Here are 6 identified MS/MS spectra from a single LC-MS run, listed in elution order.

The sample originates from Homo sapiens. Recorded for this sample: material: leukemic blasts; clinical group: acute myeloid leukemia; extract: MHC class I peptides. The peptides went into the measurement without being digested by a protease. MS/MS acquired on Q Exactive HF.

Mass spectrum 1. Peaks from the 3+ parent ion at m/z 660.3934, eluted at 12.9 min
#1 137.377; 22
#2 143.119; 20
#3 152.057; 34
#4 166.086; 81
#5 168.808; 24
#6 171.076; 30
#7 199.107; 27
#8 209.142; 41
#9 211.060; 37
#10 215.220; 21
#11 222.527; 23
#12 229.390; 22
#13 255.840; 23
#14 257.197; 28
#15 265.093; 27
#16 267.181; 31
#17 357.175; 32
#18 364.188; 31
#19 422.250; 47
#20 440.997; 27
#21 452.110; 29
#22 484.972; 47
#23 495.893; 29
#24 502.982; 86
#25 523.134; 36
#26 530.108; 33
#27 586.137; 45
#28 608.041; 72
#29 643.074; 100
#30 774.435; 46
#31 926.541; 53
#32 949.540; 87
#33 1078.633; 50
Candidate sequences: {"KGVHSHKKKKIRTSPTF": 0.90}
Fragment ions: 166.086 is y1+; 257.197 is a3+; 267.181 is b3-H2O+; 364.188 is y3+; 422.250 is b4+; 774.435 is b7+; 949.540 is y8+

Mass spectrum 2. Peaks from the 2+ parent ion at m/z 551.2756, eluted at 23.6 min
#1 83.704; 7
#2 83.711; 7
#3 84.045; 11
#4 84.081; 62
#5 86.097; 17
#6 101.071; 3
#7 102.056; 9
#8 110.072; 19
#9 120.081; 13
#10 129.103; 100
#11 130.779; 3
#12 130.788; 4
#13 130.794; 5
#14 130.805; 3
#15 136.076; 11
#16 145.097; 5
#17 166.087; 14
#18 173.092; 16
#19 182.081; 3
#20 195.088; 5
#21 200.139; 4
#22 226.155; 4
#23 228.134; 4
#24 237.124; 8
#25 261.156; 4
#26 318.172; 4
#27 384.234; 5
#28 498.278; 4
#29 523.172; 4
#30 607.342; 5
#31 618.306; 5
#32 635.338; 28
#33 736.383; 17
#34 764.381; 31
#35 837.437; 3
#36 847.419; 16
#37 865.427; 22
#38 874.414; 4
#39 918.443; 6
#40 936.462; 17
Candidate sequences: {"VQRNHETAF": 0.99}
Fragment ions: 84.045 is imm E-H2O; 101.071 is imm Q; 102.056 is imm E; 110.072 is imm H; 120.081 is imm F; 166.087 is y1+; 200.139 is a2+; 228.134 is b2+; 237.124 is y2+; 318.172 is b5++; 384.234 is b3+; 498.278 is b4+; 607.342 is a5+; 618.306 is b5-NH3+; 635.338 is b5+; 736.383 is a6+; 764.381 is b6+; 837.437 is a7+; 847.419 is b7-H2O+; 865.427 is b7+; 874.414 is y7+; 936.462 is b8+

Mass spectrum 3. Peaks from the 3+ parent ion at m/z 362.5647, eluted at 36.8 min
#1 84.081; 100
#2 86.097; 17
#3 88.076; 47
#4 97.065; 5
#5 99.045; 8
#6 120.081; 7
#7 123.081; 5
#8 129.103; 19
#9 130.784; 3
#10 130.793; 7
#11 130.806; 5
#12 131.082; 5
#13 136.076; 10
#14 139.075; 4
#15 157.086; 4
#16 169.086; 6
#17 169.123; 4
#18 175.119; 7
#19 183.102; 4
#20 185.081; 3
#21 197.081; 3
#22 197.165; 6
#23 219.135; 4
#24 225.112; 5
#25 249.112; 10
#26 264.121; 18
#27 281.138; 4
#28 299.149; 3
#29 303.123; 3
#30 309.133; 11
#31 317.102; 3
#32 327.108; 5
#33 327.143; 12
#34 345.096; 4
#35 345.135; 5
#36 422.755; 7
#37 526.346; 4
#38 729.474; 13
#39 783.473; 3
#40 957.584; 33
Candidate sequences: {"KLDSVRVLR": 0.99}
Fragment ions: 84.081 is imm K-NH3; 86.097 is imm L/I; 175.119 is y1+; 422.755 is y7++; 526.346 is y4-NH3+; 729.474 is y6+; 957.584 is y8+

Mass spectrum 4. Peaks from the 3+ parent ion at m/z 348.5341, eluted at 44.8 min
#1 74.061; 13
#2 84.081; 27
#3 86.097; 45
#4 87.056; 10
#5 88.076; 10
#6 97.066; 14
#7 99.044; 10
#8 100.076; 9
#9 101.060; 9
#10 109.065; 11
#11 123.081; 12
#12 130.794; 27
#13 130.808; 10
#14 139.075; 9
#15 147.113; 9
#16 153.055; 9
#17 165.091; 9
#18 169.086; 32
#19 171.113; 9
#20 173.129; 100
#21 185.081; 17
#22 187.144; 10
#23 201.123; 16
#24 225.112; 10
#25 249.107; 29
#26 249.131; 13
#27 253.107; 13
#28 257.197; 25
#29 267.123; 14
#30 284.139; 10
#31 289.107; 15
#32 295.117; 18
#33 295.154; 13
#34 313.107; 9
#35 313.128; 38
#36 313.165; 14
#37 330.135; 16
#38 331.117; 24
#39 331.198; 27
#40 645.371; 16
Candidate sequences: {"SLTPWKPSK": 0.85}
Fragment ions: 74.061 is y1++; 84.081 is imm K-NH3; 86.097 is imm L/I; 147.113 is y1+; 173.129 is a2+; 201.123 is b2+; 331.198 is y3+; 645.371 is y5+

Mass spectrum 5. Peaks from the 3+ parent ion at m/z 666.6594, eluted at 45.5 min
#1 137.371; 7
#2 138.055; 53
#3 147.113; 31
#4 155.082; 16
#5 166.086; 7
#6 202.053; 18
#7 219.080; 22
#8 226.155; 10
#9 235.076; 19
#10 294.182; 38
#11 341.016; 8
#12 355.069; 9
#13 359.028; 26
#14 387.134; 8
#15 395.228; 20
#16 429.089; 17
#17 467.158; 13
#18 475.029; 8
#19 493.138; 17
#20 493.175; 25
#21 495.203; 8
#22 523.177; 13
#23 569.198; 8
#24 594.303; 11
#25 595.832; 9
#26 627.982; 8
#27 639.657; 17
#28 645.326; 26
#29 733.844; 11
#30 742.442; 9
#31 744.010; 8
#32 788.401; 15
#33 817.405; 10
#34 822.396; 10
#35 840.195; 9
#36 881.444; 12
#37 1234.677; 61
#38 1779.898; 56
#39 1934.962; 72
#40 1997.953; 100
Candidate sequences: {"AM(ox)FGPKGFGRGGAESHTFK": 0.90}
Fragment ions: 147.113 is y1+; 155.082 is b2-CH4SO+; 219.080 is b2+; 294.182 is y2+; 395.228 is y3+; 645.326 is prec-CH4SO+++; 733.844 is b15++; 788.401 is y15++; 881.444 is y17-H2O++; 1779.898 is y17+; 1997.953 is prec+

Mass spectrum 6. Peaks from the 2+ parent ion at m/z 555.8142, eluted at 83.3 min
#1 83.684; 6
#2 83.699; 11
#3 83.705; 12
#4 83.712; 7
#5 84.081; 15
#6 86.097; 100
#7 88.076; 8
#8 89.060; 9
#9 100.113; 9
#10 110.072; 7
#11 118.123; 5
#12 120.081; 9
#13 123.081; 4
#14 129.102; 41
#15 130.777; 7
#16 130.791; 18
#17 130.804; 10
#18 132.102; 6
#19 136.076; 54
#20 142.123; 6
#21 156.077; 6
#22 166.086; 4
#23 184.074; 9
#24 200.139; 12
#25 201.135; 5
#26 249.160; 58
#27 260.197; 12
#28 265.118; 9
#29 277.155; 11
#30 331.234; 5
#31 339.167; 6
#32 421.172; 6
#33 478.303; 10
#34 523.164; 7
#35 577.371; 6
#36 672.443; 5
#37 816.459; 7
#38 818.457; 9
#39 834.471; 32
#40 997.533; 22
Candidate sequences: {"IYEQVFAKL": 0.99}
Fragment ions: 84.081 is imm K-NH3; 86.097 is imm L/I; 120.081 is imm F; 132.102 is y1+; 136.076 is imm Y; 200.139 is AK internal; 249.160 is a2+; 260.197 is y2+; 277.155 is b2+; 331.234 is y3+; 421.172 is YEQ internal; 478.303 is y4+; 577.371 is y5+; 816.459 is y7-H2O+; 834.471 is y7+; 997.533 is y8+